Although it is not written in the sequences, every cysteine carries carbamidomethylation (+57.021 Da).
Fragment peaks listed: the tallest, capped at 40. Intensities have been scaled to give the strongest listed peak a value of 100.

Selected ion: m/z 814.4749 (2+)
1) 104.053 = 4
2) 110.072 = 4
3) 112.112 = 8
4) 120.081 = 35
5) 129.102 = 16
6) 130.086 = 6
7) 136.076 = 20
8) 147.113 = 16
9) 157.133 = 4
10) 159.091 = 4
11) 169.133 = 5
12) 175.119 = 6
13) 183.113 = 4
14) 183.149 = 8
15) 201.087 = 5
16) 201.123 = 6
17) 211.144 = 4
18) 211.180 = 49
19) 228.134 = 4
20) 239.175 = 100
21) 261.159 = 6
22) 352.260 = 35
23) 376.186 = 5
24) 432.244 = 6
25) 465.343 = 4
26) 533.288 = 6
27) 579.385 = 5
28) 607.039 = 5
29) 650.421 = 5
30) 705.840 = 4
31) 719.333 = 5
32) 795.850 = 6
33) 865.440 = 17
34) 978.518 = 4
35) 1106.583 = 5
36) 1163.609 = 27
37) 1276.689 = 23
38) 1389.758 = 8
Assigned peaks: 120.081 F immonium | 129.102 y1-H2O | 130.086 y1-NH3 | 147.113 y1 | 201.123 y2-NH3 | 211.180 a2 | 228.134 int(IGG) | 239.175 b2 | 352.260 b3 | 432.244 y4 | 465.343 b4 | 533.288 y5 | 579.385 b6 | 650.421 b7 | 865.440 y8 | 978.518 y9 | 1106.583 y11 | 1163.609 y12 | 1276.689 y13
Peptide call: (+26)-VLIIGGAIANFTDVAK
Estimated probability: 0.85
Alternative assignments: anything else, probability 0.15
Modifications: an acetaldehyde adduct on the N-terminus | Monoisotopic mass: 1626.9345 Da | Share of listed intensity explained: 76% | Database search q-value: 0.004 | Order not fixed by the main ion series: V1-L2, A9-F11, D13-A15

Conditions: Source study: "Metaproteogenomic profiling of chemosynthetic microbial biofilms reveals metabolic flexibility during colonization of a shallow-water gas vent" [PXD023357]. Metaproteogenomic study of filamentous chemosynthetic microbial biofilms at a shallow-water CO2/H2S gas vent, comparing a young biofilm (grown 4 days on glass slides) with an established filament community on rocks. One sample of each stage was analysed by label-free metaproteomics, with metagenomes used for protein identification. The sample: organism: microbial mat metagenome (Epsilon- and Gammaproteobacteria); material: filamentous microbial biofilm; setting: shallow-water marine gas vent, about 3 m depth; extract: total protein, Laemmli buffer and urea, in-gel trypsin digest; method: label-free nanoLC-MS/MS, C18, Q Exactive HF, data-dependent acquisition. The peptides come from proteins digested with trypsin.